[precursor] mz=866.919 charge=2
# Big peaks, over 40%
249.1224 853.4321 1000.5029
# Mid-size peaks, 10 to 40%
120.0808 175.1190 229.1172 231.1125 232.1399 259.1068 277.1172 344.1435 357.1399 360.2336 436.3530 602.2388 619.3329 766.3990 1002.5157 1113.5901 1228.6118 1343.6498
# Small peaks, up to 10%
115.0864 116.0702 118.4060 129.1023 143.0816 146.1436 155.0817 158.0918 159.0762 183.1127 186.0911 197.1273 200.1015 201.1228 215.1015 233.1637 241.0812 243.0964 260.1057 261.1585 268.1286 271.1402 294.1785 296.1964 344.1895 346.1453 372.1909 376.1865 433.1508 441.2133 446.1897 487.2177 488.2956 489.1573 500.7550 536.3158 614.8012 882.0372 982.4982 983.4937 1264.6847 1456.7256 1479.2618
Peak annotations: {"imm. F": 120.0808, "int. LD-CO": 201.1228, "int. LD": 229.1172, "y2": 232.1399, "int. FL-CO": 233.1637, "a2": 249.1224, "b2-H2O": 259.1068, "int. MQ": 260.1057, "int. FL": 261.1585, "b2": 277.1172, "int. LDD": 344.1435, "y3": 360.2336, "b3-H2O": 372.1909, "int. FLD": 376.1865, "b4-H2O": 487.2177, "y4": 488.2956, "y8^2": 500.7550, "b5-H2O": 602.2388, "y10^2": 614.8012, "y5": 619.3329, "y6": 766.3990, "y7": 853.4321, "y8-H2O": 982.4982, "y8-H2O 13C": 983.4937, "y8": 1000.5029, "y9": 1113.5901, "y10": 1228.6118, "y11": 1343.6498, "y12": 1456.7256}
Proposed peptide: EFLDDLFSFMQKRG
Chance of being right: 0.99
Elemental formula: C79H117N19O23S
Calculated mass: 1731.8290 Da
Backbone bonds with an ion: 11 of 13
Neutral mass: 1731.823 Da
Order taken from the database: E1-F2, R13-G14

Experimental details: Sample source (organism): Homo sapiens. Method used for fragmentation: HCD.